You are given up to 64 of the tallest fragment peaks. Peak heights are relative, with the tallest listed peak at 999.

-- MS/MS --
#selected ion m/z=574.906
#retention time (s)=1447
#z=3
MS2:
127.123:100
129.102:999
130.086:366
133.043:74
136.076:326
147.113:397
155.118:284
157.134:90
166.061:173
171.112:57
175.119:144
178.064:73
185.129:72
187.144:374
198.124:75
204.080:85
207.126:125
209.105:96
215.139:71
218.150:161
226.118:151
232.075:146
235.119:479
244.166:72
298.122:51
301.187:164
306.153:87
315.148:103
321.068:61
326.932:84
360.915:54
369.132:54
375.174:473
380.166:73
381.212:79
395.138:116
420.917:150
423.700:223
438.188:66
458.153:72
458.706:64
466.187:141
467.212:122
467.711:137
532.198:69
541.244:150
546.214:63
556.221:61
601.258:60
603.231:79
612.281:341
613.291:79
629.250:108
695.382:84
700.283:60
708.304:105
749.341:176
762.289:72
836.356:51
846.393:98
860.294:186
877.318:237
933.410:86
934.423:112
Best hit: (+26)-KC(cam)C(cam)ATDDPHAC(cam)YAK (high, 90%)
Modified residues: an acetaldehyde adduct on the N-terminus, carbamidomethylation on C2, carbamidomethylation on C3 and carbamidomethylation on C11
Share of listed intensity explained: 70%
Cleavages seen: 11 of 13
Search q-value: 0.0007
Precursor neutral mass: 1721.696 Da
Residues whose order the peaks leave open: C3-A4, T5-D6
Marked peaks: y_1 at 147.113 | y_2 at 218.150 | y_3 at 381.212 | y_4 at 541.244 | y_5 at 612.281 | y_6 at 749.341 | y_6++ at 375.174 | y_7 at 846.393 | y_7++ at 423.700 | b_1 at 155.118 | b_2 at 315.148 | b_4 at 546.214 | b_6 at 762.289 | b_7 at 877.318 | b_9++ at 556.221 | y_1-H2O at 129.102 | y_1-NH3 at 130.086 | b_2-NH3 at 298.122 | b_3-NH3 at 458.153 | b_5-H2O at 629.250 | b_7-NH3 at 860.294 | a_1 at 127.123 | internal C(cam)A-CO at 204.080 | internal PH-CO at 207.126 | internal HA at 209.105 | internal C(cam)A at 232.075 | internal PH at 235.119 | internal PHA at 306.153 | internal C(cam)C(cam) at 321.068 | internal HAC(cam) at 369.132 | internal AC(cam)Y at 395.138 | internal PHAC(cam) at 466.187 | internal HAC(cam)Y at 532.198 | internal PHAC(cam)YA at 700.283 | imm C(cam) at 133.043 | imm Y at 136.076

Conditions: Protease used: trypsin. The instrument in this experiment was Q Exactive; ions were fragmented by HCD.